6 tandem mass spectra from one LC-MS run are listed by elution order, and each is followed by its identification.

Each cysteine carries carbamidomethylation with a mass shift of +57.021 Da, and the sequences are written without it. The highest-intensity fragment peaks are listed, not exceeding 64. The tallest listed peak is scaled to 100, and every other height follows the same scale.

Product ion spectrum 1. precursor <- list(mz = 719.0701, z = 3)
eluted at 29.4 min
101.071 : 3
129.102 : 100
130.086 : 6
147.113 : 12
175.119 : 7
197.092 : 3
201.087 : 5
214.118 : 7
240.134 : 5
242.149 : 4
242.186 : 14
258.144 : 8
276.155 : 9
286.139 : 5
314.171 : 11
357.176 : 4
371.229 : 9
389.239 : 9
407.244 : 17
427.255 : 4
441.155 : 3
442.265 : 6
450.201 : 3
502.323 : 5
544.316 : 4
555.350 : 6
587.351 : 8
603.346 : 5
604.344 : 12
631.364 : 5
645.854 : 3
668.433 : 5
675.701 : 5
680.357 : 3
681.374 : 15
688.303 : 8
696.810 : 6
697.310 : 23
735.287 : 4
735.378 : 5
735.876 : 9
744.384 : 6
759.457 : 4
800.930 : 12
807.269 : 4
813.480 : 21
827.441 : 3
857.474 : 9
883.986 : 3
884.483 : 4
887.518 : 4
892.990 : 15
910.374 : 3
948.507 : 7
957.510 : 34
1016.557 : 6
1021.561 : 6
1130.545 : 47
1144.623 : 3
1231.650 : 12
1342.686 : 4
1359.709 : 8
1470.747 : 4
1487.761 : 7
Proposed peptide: IKEALIQQSQEQKEILEK
Reliability: 99%
Labelled peaks:
101.071 : 3 Imm-Q
129.102 : 100 y1-H2O
130.086 : 6 y1-NH3
147.113 : 12 y1
175.119 : 7 none
197.092 : 3 none
201.087 : 5 int. EA
214.118 : 7 none
240.134 : 5 none
242.149 : 4 int. IQ
242.186 : 14 b2
258.144 : 8 y2-H2O
276.155 : 9 y2
286.139 : 5 none
314.171 : 11 int. EAL
357.176 : 4 none
371.229 : 9 b3
389.239 : 9 y3
407.244 : 17 none
427.255 : 4 int. EALI
441.155 : 3 none
442.265 : 6 b4
450.201 : 3 none
502.323 : 5 y4
544.316 : 4 none
555.350 : 6 b5
587.351 : 8 none
603.346 : 5 none
604.344 : 12 none
631.364 : 5 y5
645.854 : 3 none
668.433 : 5 b6
675.701 : 5 none
680.357 : 3 y11^2
681.374 : 15 y17^3
688.303 : 8 none
696.810 : 6 none
697.310 : 23 none
735.287 : 4 none
735.378 : 5 y12-H2O^2
735.876 : 9 y12-NH3^2
744.384 : 6 y12^2
759.457 : 4 y6
800.930 : 12 y13^2
807.269 : 4 none
813.480 : 21 none
827.441 : 3 b14^2
857.474 : 9 y14^2
883.986 : 3 b15^2
884.483 : 4 y15-NH3^2
887.518 : 4 y7
892.990 : 15 y15^2
910.374 : 3 none
948.507 : 7 y16-H2O^2
957.510 : 34 y16^2
1016.557 : 6 y8
1021.561 : 6 y17^2
1130.545 : 47 none
1144.623 : 3 y9
1231.650 : 12 y10
1342.686 : 4 y11-NH3
1359.709 : 8 y11
1470.747 : 4 y12-NH3
1487.761 : 7 y12

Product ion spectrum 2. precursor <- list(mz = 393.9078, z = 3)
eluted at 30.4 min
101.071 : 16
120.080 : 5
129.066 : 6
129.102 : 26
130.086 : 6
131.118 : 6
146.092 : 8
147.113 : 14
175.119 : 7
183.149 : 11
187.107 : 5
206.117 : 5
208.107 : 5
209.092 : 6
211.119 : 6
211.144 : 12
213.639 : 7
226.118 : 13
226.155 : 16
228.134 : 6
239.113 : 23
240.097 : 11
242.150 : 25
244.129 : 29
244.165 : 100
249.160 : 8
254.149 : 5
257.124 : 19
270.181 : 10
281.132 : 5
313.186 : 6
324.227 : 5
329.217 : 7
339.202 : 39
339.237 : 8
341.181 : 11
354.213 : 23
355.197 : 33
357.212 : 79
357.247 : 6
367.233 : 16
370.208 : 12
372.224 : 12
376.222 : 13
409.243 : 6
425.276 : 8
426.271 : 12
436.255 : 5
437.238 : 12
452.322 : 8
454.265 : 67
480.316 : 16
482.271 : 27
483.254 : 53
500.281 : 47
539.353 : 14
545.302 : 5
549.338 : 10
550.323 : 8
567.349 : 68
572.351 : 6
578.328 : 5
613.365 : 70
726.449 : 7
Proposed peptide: DKIPLLQQPK
Reliability: 99%
Labelled peaks:
101.071 : 16 Imm-Q
120.080 : 5 none
129.066 : 6 none
129.102 : 26 y1-H2O
130.086 : 6 y1-NH3
131.118 : 6 none
146.092 : 8 none
147.113 : 14 y1
175.119 : 7 none
183.149 : 11 int. IP-CO
187.107 : 5 none
206.117 : 5 none
208.107 : 5 none
209.092 : 6 none
211.119 : 6 none
211.144 : 12 int. IP
213.639 : 7 none
226.118 : 13 b2-H2O
226.155 : 16 y2-H2O
228.134 : 6 none
239.113 : 23 none
240.097 : 11 none
242.150 : 25 int. LQ
244.129 : 29 b2
244.165 : 100 y2
249.160 : 8 none
254.149 : 5 none
257.124 : 19 int. QQ
270.181 : 10 none
281.132 : 5 none
313.186 : 6 none
324.227 : 5 int. IPL
329.217 : 7 a3
339.202 : 39 b3-H2O
339.237 : 8 int. KIP
341.181 : 11 none
354.213 : 23 y3-H2O
355.197 : 33 y3-NH3
357.212 : 79 b3
357.247 : 6 none
367.233 : 16 none
370.208 : 12 int. LQQ
372.224 : 12 y3
376.222 : 13 none
409.243 : 6 none
425.276 : 8 none
426.271 : 12 a4
436.255 : 5 b4-H2O
437.238 : 12 b4-NH3
452.322 : 8 int. KIPL
454.265 : 67 b4
480.316 : 16 none
482.271 : 27 y4-H2O
483.254 : 53 y4-NH3
500.281 : 47 y4
539.353 : 14 a5
545.302 : 5 none
549.338 : 10 b5-H2O
550.323 : 8 b5-NH3
567.349 : 68 b5
572.351 : 6 none
578.328 : 5 none
613.365 : 70 y5
726.449 : 7 y6

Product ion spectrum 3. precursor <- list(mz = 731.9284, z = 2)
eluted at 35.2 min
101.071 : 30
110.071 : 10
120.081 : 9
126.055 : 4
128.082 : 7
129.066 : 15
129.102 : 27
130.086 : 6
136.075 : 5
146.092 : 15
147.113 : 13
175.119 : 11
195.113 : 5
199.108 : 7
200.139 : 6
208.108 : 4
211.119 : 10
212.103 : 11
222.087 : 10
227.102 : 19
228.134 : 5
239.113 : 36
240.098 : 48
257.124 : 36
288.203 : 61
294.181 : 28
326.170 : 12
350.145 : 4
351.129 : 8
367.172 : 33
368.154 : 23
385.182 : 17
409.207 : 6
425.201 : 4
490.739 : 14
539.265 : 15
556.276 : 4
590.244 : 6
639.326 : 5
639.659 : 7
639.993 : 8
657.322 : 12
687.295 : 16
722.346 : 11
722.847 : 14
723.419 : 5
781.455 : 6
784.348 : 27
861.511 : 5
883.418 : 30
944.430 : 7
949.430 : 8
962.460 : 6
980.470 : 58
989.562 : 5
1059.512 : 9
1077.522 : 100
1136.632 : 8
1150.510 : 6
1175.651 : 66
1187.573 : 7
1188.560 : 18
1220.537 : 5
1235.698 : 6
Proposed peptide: NIIQGRPLPADLR
Reliability: 90%
Labelled peaks:
101.071 : 30 Imm-Q
110.071 : 10 none
120.081 : 9 none
126.055 : 4 none
128.082 : 7 none
129.066 : 15 none
129.102 : 27 none
130.086 : 6 none
136.075 : 5 none
146.092 : 15 none
147.113 : 13 none
175.119 : 11 y1
195.113 : 5 none
199.108 : 7 none
200.139 : 6 a2
208.108 : 4 none
211.119 : 10 none
212.103 : 11 none
222.087 : 10 none
227.102 : 19 none
228.134 : 5 b2
239.113 : 36 none
240.098 : 48 none
257.124 : 36 none
288.203 : 61 y2
294.181 : 28 none
326.170 : 12 none
350.145 : 4 none
351.129 : 8 none
367.172 : 33 none
368.154 : 23 none
385.182 : 17 none
409.207 : 6 none
425.201 : 4 none
490.739 : 14 none
539.265 : 15 none
556.276 : 4 none
590.244 : 6 none
639.326 : 5 none
639.659 : 7 none
639.993 : 8 none
657.322 : 12 none
687.295 : 16 none
722.346 : 11 none
722.847 : 14 none
723.419 : 5 prec-NH3^2
781.455 : 6 y7
784.348 : 27 none
861.511 : 5 none
883.418 : 30 none
944.430 : 7 none
949.430 : 8 none
962.460 : 6 none
980.470 : 58 none
989.562 : 5 none
1059.512 : 9 none
1077.522 : 100 none
1136.632 : 8 none
1150.510 : 6 none
1175.651 : 66 b11
1187.573 : 7 none
1188.560 : 18 none
1220.537 : 5 none
1235.698 : 6 none
Apparently also in the isolation window: QQQPPPETFDFK (2+, m/z 731.35): y1 147.113, b2 257.124, y2 294.181, b3 385.182, y3 409.207, y4 556.276, y5 657.322, y7 883.418, y8 980.470, y9 1077.522

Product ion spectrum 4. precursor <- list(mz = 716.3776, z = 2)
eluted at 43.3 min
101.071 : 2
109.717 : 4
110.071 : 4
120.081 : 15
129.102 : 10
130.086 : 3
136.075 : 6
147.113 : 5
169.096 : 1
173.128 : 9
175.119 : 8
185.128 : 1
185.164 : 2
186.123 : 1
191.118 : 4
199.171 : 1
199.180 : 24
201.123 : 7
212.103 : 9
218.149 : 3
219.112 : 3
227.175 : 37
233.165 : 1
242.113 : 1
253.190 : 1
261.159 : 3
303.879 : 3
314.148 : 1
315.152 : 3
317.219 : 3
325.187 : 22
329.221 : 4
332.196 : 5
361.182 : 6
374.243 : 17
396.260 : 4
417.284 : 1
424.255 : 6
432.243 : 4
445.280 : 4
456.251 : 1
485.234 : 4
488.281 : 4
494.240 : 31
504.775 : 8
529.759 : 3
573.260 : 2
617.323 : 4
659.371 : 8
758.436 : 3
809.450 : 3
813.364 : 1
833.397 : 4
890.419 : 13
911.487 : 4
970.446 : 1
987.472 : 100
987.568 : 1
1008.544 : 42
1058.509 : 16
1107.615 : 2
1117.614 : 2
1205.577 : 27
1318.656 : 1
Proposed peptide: ILFAPGSEEAIER
Reliability: 99%
Labelled peaks:
101.071 : 2 none
109.717 : 4 none
110.071 : 4 none
120.081 : 15 Imm-F
129.102 : 10 none
130.086 : 3 none
136.075 : 6 none
147.113 : 5 none
169.096 : 1 int. AP
173.128 : 9 none
175.119 : 8 y1
185.128 : 1 int. AI
185.164 : 2 none
186.123 : 1 none
191.118 : 4 int. FA-CO
199.171 : 1 none
199.180 : 24 a2
201.123 : 7 none
212.103 : 9 none
218.149 : 3 none
219.112 : 3 int. FA
227.175 : 37 b2
233.165 : 1 int. LF-CO
242.113 : 1 int. PGS
253.190 : 1 none
261.159 : 3 int. LF
303.879 : 3 none
314.148 : 1 none
315.152 : 3 none
317.219 : 3 none
325.187 : 22 none
329.221 : 4 none
332.196 : 5 int. LFA
361.182 : 6 none
374.243 : 17 b3
396.260 : 4 none
417.284 : 1 a4
424.255 : 6 none
432.243 : 4 none
445.280 : 4 b4
456.251 : 1 none
485.234 : 4 y9-H2O^2
488.281 : 4 y4
494.240 : 31 y9^2
504.775 : 8 none
529.759 : 3 y10^2
573.260 : 2 none
617.323 : 4 y5
659.371 : 8 none
758.436 : 3 none
809.450 : 3 none
813.364 : 1 none
833.397 : 4 y7
890.419 : 13 y8
911.487 : 4 none
970.446 : 1 y9-NH3
987.472 : 100 y9
987.568 : 1 none
1008.544 : 42 none
1058.509 : 16 y10
1107.615 : 2 none
1117.614 : 2 none
1205.577 : 27 y11
1318.656 : 1 y12

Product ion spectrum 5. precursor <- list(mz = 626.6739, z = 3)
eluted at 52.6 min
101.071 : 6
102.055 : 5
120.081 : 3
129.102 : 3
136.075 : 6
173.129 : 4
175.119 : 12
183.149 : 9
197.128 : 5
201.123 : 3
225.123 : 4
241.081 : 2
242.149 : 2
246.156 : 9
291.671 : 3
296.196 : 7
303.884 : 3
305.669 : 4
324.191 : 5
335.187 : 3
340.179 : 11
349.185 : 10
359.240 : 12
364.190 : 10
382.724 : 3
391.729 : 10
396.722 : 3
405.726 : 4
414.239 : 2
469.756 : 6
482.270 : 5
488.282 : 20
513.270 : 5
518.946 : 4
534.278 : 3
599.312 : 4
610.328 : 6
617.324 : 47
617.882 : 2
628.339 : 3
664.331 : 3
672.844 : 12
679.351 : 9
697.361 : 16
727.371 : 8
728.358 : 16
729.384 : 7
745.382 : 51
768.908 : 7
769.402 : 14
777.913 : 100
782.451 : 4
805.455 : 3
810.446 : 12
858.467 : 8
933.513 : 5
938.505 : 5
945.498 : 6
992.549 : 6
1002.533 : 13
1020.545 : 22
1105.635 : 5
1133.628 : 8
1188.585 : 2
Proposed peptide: [Gln->pyro-Glu]-QLVPIRDQSLQEELAR
Reliability: 99%
Labelled peaks:
101.071 : 6 Imm-Q
102.055 : 5 Imm-E
120.081 : 3 none
129.102 : 3 none
136.075 : 6 none
173.129 : 4 int. SL-CO
175.119 : 12 y1
183.149 : 9 none
197.128 : 5 a2
201.123 : 3 int. SL
225.123 : 4 b2
241.081 : 2 none
242.149 : 2 int. LQ
246.156 : 9 y2
291.671 : 3 none
296.196 : 7 a3
303.884 : 3 none
305.669 : 4 none
324.191 : 5 b3
335.187 : 3 none
340.179 : 11 none
349.185 : 10 none
359.240 : 12 y3
364.190 : 10 y6-H2O^2
382.724 : 3 none
391.729 : 10 none
396.722 : 3 none
405.726 : 4 none
414.239 : 2 none
469.756 : 6 none
482.270 : 5 int. PIRD
488.282 : 20 y4
513.270 : 5 none
518.946 : 4 y13^3
534.278 : 3 none
599.312 : 4 y5-H2O
610.328 : 6 int. PIRDQ
617.324 : 47 y5
617.882 : 2 none
628.339 : 3 none
664.331 : 3 y11-NH3^2
672.844 : 12 y11^2
679.351 : 9 none
697.361 : 16 int. PIRDQS
727.371 : 8 y6-H2O
728.358 : 16 y6-NH3
729.384 : 7 y12^2
745.382 : 51 y6
768.908 : 7 y13-H2O^2
769.402 : 14 y13-NH3^2
777.913 : 100 y13^2
782.451 : 4 none
805.455 : 3 b7
810.446 : 12 none
858.467 : 8 y7
933.513 : 5 b8
938.505 : 5 none
945.498 : 6 y8
992.549 : 6 a9
1002.533 : 13 b9-H2O
1020.545 : 22 b9
1105.635 : 5 a10
1133.628 : 8 b10
1188.585 : 2 y10

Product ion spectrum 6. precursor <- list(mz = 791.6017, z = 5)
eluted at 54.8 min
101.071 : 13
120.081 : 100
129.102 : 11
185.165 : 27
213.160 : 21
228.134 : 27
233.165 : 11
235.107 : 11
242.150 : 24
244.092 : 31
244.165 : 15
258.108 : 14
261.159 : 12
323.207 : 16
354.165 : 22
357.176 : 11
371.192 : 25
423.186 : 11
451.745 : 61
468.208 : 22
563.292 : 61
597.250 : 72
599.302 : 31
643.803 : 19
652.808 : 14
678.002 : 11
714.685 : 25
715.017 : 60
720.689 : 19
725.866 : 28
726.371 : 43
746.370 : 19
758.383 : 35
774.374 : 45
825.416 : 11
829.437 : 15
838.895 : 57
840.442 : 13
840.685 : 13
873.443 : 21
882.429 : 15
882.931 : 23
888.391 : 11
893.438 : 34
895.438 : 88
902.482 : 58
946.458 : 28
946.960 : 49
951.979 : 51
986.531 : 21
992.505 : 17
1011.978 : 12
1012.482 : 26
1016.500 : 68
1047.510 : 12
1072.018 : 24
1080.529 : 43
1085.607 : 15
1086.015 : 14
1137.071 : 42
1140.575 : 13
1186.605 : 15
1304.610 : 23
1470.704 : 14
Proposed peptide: [Gln->pyro-Glu]-QELNEPPKQSTSFLVLQEILESEEKGDPNKPSGFR
Reliability: 90%
Labelled peaks:
101.071 : 13 Imm-Q
120.081 : 100 Imm-F
129.102 : 11 none
185.165 : 27 int. LV-CO
213.160 : 21 int. LV
228.134 : 27 int. LN
233.165 : 11 int. FL-CO
235.107 : 11 int. SF
242.150 : 24 int. LQ
244.092 : 31 int. NE
244.165 : 15 none
258.108 : 14 int. QE
261.159 : 12 int. FL
323.207 : 16 int. PPK
354.165 : 22 b3
357.176 : 11 int. ELN
371.192 : 25 int. LQE
423.186 : 11 int. STSF
451.745 : 61 y8^2
468.208 : 22 b4
563.292 : 61 y5
597.250 : 72 b5
599.302 : 31 none
643.803 : 19 none
652.808 : 14 b12-H2O^2
678.002 : 11 y18^3
714.685 : 25 none
715.017 : 60 none
720.689 : 19 y19^3
725.866 : 28 none
726.371 : 43 none
746.370 : 19 none
758.383 : 35 y20^3
774.374 : 45 y14^2
825.416 : 11 none
829.437 : 15 none
838.895 : 57 y15^2
840.442 : 13 none
840.685 : 13 none
873.443 : 21 none
882.429 : 15 none
882.931 : 23 none
888.391 : 11 none
893.438 : 34 none
895.438 : 88 y16^2
902.482 : 58 y8
946.458 : 28 none
946.960 : 49 none
951.979 : 51 y17^2
986.531 : 21 none
992.505 : 17 none
1011.978 : 12 none
1012.482 : 26 none
1016.500 : 68 y18^2
1047.510 : 12 b9
1072.018 : 24 y19-NH3^2
1080.529 : 43 y19^2
1085.607 : 15 none
1086.015 : 14 none
1137.071 : 42 y20^2
1140.575 : 13 none
1186.605 : 15 y21^2
1304.610 : 23 b12-H2O
1470.704 : 14 none

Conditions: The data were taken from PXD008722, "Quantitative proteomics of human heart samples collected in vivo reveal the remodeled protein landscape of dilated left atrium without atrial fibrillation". Origin (species): Homo sapiens. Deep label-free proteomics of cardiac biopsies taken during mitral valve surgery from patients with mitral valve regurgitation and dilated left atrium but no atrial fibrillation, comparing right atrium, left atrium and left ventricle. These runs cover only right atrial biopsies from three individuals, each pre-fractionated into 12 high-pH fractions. The sample: material: right atrium biopsy; clinical group: mitral valve regurgitation; fraction: 9. Digestion: trypsin. Measured on Q Exactive (HCD).